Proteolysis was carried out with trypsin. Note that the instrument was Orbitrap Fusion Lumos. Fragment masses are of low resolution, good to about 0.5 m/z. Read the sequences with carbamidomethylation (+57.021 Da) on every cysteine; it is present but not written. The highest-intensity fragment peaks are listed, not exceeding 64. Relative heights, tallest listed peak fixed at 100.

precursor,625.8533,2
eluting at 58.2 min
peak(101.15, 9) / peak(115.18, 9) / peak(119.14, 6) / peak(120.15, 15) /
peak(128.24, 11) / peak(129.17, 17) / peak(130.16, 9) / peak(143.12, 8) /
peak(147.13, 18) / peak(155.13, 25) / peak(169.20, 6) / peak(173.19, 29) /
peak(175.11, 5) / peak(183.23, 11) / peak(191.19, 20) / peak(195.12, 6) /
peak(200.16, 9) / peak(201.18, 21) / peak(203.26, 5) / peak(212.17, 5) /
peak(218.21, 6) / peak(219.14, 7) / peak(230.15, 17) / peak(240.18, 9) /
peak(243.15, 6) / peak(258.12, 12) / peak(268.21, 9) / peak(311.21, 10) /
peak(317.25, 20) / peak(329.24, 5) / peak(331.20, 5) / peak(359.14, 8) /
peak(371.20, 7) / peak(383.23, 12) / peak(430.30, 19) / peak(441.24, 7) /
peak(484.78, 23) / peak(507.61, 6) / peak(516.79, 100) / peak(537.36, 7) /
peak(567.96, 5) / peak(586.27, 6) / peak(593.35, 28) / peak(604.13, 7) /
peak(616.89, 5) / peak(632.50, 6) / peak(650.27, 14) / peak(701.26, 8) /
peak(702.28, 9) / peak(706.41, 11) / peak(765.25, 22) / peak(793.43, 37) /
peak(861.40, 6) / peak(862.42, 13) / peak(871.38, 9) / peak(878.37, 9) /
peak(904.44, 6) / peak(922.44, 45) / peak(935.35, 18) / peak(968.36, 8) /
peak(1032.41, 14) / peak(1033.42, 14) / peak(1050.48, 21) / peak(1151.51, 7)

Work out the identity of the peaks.
147.13 → y1
317.25 → y3
430.30 → y4
593.35 → y5
706.41 → y6
793.43 → y7
922.44 → y8
1050.48 → y9
1151.51 → y10
201.18 → b2
329.24 → b3
129.17 → y1-H2O
243.15 → y2-NH3
904.44 → y8-H2O
516.79 → y9-H2O 2+
183.23 → b2-H2O
311.21 → b3-H2O
441.24 → b4-NH3
173.19 → a2
616.89 → p-H2O 2+

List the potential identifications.
VTQESLYLGIK
Conf.: near certain, 99%

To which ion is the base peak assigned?
Peak m/z 516.79 -> y9-H2O 2+: the last 9 residues (QESLYLGIK), charge 2+ after loss of water.